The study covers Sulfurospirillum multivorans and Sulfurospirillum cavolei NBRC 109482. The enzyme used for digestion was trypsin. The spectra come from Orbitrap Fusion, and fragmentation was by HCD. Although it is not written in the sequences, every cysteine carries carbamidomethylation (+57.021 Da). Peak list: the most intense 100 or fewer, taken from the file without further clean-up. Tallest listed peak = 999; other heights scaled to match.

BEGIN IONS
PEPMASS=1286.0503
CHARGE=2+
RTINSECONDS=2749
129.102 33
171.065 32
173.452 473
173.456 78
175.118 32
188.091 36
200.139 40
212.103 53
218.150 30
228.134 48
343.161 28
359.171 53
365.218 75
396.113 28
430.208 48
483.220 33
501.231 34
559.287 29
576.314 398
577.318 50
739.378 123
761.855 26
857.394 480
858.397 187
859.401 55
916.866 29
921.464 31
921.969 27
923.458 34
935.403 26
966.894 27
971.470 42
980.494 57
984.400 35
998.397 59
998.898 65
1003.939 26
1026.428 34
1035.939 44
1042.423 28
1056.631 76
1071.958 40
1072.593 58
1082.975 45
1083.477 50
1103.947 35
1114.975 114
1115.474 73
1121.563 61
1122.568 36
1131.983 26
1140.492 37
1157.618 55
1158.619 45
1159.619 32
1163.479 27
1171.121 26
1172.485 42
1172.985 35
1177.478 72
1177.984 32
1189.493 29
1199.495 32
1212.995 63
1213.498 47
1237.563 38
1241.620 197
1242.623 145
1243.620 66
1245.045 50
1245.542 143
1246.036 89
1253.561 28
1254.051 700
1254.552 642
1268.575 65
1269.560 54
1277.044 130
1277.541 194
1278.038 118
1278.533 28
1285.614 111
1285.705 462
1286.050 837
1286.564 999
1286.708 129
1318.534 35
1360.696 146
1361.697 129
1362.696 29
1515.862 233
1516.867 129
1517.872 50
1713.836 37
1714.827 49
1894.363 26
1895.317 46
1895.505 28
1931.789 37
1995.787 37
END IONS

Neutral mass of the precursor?
A neutral mass of 2570.086 Da follows from (m/z − 1.00728) × 2.

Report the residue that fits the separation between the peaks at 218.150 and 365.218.
Here the gap is 147.068, a match for phenylalanine (F) with its residue mass of 147.068.

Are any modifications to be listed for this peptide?
Affirmative: oxidation on M6.

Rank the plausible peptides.
- NLDSAM(+15.99)AGEHYEHETMYPNFAK	very likely, 90%
- NLDSAMAGEHYEHETM(+15.99)YPNFAK	long shot, 5%

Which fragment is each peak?
218.150 y2 +AK
365.218 y3 +F
576.314 y5 +PN
739.378 y6 +Y
971.470 y8 +TM
1237.563 y10 +HE
1035.939 y17++
1114.975 y19++ +SA
1172.485 y20++ +D
228.134 b2 +NL
343.161 b3 +D
501.231 b5 +SA
1042.423 b10
916.866 b16++
1995.787 b17 +Y
998.397 b17++
1103.947 b19++ +PN
1177.478 b20++ +F
1212.995 b21++ +A
129.102 y1-H2O
559.287 y5-NH3
1003.939 y17-CH4SO++
1082.975 y19-CH4SO++
1140.492 y20-CH4SO++
1163.479 y20-H2O++
483.220 b5-H2O
1931.789 b17-CH4SO
200.139 a2
1254.051 precursor-CH4SO++
1277.044 precursor-H2O++
1286.050 precursor++
359.171 internal-PNF
430.208 internal-PNFA
577.318 y5 13C
998.898 b17++ 13C
1083.477 y19-CH4SO++ 13C
1115.474 y19++ 13C
1172.985 y20++ 13C
1177.984 b20++ 13C
1213.498 b21++ 13C
1254.552 precursor-CH4SO++ 13C
1277.541 precursor-H2O++ 13C
1278.038 precursor-H2O++ 13C2
1278.533 precursor-H2O++ 13C3

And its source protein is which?
Rubrerythrin (SMUL_1899, A0AA86AMF8, Sulfurospirillum multivorans), residues 111 to 132.

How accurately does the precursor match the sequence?
The calculated m/z comes out at 1286.0494, for an error of +0.7 ppm.

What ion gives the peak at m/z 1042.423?
m/z: 1042.423 | Ion: b10 | Description: the first 10 residues (NLDSAMAGEH), charge 1+